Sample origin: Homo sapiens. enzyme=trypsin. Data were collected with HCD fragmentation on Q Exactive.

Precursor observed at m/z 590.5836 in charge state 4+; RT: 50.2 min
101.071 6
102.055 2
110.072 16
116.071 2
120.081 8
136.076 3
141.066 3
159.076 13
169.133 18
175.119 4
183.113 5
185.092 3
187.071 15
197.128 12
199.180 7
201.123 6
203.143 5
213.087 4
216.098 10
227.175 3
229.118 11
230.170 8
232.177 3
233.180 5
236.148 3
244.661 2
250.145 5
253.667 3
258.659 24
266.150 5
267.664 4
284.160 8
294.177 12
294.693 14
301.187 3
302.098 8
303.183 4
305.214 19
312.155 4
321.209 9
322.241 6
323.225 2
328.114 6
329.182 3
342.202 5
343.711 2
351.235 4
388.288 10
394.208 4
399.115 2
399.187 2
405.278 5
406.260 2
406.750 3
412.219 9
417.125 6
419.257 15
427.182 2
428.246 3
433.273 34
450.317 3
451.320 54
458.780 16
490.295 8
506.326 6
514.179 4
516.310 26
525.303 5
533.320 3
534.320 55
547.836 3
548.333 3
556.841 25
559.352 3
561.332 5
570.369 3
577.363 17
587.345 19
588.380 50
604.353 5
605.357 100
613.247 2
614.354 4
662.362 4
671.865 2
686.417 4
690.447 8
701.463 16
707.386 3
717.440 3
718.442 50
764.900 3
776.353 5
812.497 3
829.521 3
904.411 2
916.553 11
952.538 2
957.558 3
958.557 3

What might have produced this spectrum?
[TMTpro]-QTALLDADDPVSQLHK[TMTpro] (99%)

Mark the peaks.
101.07 -> imm. Q | 110.07 -> imm. H | 159.08 -> internal DA-CO | 169.13 -> internal PV-CO | 185.09 -> internal DP-CO | 187.07 -> internal DA | 197.13 -> internal PV | 199.18 -> internal LL-CO | 201.12 -> internal LD-CO | 213.09 -> internal DP | 216.10 -> internal SQ | 227.18 -> internal LL | 229.12 -> internal LD | 266.15 -> internal PVS-H2O | 284.16 -> internal PVS | 294.69 -> y2^2 | 302.10 -> internal DAD | 305.21 -> intact tag | 312.16 -> internal DPV | 328.11 -> internal DDP | 329.18 -> internal SQL | 342.20 -> internal LLD | 351.24 -> y3^2 | 399.19 -> internal DPVS | 405.28 -> a1 | 406.75 -> y4-NH3^2 | 412.22 -> internal PVSQ | 417.13 -> internal DADD | 427.18 -> internal DDPV | 433.27 -> b1 | 451.32 -> y1 | 458.78 -> y5^2 | 506.33 -> a2 | 516.31 -> b2-H2O | 525.30 -> internal PVSQL | 534.32 -> b2 | 547.84 -> y7-H2O^2 | 548.33 -> y7-NH3^2 | 556.84 -> y7^2 | 570.37 -> y2-H2O | 577.36 -> a3 | 587.35 -> b3-H2O | 588.38 -> y2 | 605.36 -> b3 | 614.35 -> y8^2 | 662.36 -> internal PVSQLH | 671.87 -> y9^2 | 690.45 -> a4 | 701.46 -> y3 | 707.39 -> y10^2 | 718.44 -> b4 | 764.90 -> y11^2 | 812.50 -> y4-NH3 | 829.52 -> y4 | 916.55 -> y5

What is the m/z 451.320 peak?
The identity of the m/z 451.320 peak is y1: the last residue (K), charge 1+.